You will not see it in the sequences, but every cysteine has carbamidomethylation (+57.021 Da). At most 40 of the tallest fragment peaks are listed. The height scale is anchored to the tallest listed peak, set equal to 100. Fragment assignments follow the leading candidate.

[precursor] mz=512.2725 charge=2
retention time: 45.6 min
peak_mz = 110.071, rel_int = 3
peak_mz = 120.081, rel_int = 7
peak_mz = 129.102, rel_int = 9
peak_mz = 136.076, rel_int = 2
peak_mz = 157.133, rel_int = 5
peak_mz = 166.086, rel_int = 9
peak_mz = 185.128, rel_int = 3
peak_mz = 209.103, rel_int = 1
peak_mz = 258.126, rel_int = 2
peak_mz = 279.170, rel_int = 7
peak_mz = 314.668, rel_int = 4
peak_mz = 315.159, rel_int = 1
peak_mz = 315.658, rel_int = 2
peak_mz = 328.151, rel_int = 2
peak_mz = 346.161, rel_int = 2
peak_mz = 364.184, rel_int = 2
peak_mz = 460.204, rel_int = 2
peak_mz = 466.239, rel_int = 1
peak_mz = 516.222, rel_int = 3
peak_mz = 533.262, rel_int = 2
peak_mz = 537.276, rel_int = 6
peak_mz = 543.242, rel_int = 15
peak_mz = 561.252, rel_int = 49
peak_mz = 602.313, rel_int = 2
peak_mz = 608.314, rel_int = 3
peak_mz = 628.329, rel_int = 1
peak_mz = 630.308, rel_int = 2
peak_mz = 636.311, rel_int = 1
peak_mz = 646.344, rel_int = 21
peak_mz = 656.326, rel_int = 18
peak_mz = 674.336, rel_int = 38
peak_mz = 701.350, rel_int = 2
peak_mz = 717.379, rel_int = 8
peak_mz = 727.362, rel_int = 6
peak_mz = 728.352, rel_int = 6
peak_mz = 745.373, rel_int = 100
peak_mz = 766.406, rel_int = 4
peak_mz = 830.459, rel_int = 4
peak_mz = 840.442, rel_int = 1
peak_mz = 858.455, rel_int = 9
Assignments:
imm(H): 110.071
imm(F): 120.081
IA-CO internal: 157.133
y1: 166.086
IA internal: 185.128
b2: 209.103
y2: 279.170
b3-H2O: 328.151
b3: 346.161
b7-H2O++: 364.184
b4: 460.204
HNTI internal: 466.239
b5-H2O: 543.242
b5: 561.252
a6: 646.344
b6-H2O: 656.326
b6: 674.336
a7: 717.379
b7-H2O: 727.362
b7-NH3: 728.352
b7: 745.373
a8: 830.459
b8-H2O: 840.442
b8: 858.455
Interpretation: HAHNTIAIF
Estimated confidence: 0.99
Mods: none | Molecular formula: C47H70N14O12 | Precursor error: +0.7 ppm | Matched intensity: 88% | Bond coverage: 7 of 8 | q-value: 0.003 | Order not fixed by the main ion series: H1-A2

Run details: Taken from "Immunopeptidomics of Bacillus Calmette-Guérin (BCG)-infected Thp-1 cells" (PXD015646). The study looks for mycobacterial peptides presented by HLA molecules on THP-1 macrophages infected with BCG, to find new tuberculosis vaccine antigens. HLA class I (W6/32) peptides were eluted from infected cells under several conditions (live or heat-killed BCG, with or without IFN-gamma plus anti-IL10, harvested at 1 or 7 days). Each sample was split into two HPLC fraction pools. Sample conditions: organism: Homo sapiens infected with Mycobacterium bovis BCG; strain: THP-1; material: macrophage-like cells (PMA-differentiated); treatment: infection with BCG-GFP; extract: HLA class I-bound peptides (W6/32 immunoprecipitation); fraction: pooled even HPLC fractions. The peptides were measured without protease digestion. The measurements were made on Orbitrap Fusion Lumos.